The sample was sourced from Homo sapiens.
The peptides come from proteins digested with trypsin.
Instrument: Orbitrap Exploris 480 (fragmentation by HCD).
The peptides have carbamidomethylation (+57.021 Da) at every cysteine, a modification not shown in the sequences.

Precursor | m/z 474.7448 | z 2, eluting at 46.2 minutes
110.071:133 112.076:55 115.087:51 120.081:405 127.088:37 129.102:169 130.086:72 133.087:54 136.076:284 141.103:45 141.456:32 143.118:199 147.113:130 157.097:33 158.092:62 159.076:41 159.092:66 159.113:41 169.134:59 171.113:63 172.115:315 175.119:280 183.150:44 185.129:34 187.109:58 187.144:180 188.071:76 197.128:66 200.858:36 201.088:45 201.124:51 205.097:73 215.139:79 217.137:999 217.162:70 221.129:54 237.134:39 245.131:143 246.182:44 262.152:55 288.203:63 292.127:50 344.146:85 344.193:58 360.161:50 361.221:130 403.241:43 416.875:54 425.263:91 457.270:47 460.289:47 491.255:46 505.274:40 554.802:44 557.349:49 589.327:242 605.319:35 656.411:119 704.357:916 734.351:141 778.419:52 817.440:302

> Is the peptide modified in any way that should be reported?
No modification to report.

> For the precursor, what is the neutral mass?
947.475 Da; that is (m/z − 1.00728) times 2.

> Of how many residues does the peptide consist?
8 residues long.

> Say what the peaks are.
217.14 is a2+, 704.36 is y6+, 817.44 is y7+, 175.12 is y1+, 589.33 is y5+, 245.13 is b2+, 361.22 is y3+, 344.15 is int LDD, 158.09 is y1-NH3+, 187.11 is int VS, 344.19 is y3-NH3+, 262.15 is y2+, 360.16 is b3+, 457.27 is y4-NH3+, 159.11 is int VS-CO

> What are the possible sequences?
MLDDIVSR
Est. probability: 99%

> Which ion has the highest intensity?
You are looking at a2+ at m/z 217.137, which corresponds to the first 2 residues (ML), charge 1+, minus CO.

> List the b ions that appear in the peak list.
b2 and b3.

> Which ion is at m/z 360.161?
m/z 360.161 is identified as b3+, representing the first 3 residues (MLD), charge 1+.